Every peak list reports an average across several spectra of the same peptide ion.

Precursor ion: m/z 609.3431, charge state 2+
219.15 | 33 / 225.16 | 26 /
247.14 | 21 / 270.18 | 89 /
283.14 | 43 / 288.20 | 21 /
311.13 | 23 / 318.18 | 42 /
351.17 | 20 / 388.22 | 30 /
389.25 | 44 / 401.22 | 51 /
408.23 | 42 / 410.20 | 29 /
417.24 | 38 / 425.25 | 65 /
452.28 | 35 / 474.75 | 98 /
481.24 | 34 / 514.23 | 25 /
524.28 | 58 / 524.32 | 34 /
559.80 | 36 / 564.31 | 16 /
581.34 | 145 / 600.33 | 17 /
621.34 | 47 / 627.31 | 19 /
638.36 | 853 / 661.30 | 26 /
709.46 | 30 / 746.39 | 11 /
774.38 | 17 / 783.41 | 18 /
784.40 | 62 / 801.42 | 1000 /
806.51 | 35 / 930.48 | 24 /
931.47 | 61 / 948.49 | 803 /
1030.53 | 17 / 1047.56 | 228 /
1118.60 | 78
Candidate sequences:
1. VAVFYGGVHIR, probability 99%
Mods: none
Calculated monoisotopic mass: 1216.6717 Da
Share of listed intensity explained: 93%
Assignments: 219.15 (int VF-CO), 247.14 (int VF), 270.18 (b3), 283.14 (int FY-CO), 288.20 (y2), 311.13 (int FY), 318.18 (int AVF), 351.17 (int GGVH), 389.25 (a4), 401.22 (y7^2), 408.23 (y3-NH3), 410.20 (int VFY), 417.24 (b4), 425.25 (y3), 474.75 (y8^2), 481.24 (int AVFY), 524.28 (y9^2), 524.32 (y4), 559.80 (y10^2), 564.31 (y5-NH3), 581.34 (y5), 600.33 (p-H2O^2), 621.34 (y6-NH3), 638.36 (y6), 784.40 (y7-NH3), 801.42 (y7), 931.47 (y8-NH3), 948.49 (y8), 1030.53 (y9-NH3), 1047.56 (y9), 1118.60 (y10)

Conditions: Sample from Zea mays. Fragmentation mode: CID.